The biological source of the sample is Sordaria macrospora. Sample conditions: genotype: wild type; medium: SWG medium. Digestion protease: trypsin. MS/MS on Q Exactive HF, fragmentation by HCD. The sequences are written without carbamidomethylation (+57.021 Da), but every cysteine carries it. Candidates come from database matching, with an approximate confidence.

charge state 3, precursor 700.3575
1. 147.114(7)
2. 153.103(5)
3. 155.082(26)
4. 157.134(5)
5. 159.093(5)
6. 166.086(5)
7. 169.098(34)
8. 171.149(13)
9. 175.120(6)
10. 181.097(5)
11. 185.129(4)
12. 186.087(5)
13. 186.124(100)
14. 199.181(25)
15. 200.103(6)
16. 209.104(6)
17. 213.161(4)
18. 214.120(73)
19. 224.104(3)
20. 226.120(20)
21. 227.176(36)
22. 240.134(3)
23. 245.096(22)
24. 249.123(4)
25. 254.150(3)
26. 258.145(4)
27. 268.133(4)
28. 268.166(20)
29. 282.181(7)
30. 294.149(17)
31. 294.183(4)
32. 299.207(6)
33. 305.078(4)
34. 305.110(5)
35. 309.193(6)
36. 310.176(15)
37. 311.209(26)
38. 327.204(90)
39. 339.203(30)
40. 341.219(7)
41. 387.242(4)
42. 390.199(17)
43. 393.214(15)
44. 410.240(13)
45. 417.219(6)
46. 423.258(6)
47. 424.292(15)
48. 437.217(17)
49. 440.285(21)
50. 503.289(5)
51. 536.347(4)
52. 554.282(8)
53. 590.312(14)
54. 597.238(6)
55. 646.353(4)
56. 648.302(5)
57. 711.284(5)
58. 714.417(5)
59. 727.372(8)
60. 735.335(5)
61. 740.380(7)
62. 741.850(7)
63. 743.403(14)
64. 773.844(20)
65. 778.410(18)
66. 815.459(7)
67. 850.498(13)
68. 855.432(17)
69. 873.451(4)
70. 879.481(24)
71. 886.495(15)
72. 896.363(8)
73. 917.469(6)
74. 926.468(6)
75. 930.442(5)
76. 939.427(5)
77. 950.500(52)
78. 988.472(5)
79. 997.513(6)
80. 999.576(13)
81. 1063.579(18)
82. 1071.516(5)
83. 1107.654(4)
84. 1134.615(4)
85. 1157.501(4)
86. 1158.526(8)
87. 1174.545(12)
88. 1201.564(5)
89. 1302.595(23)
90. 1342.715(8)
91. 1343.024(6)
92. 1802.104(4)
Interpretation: NVLLLPM[Oxidation]GSSTDGAHSINEK (confidence 99%)
Monoisotopic mass: 2098.0365 Da
Precursor error: +6.8 ppm
Matched intensity: 38%
Bonds covered: 13 of 19
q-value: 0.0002
From protein: Peptidase M20 dimerisation domain-containing protein (SMACR_06937, A0A8S8ZS56)
Protein positions: 487-506
Residues the ladder does not order: N1-V2, P6-M7, G8-S9, T11-D12, G13-A14, N18-E19
Ion assignments: 147.114 is y1+, 186.124 is a2+, 214.120 is b2+, 258.145 is y2-H2O+, 299.207 is a3+, 309.193 is b3-H2O+, 310.176 is b3-NH3+, 327.204 is b3+, 390.199 is y3+, 423.258 is b4-NH3+, 440.285 is b4+, 503.289 is y4+, 536.347 is b5-NH3+, 590.312 is y5+, 727.372 is y6+, 741.850 is y15-CH4SO++, 773.844 is y15++, 855.432 is y8+, 1071.516 is y10+, 1158.526 is y11+, 1302.595 is y13+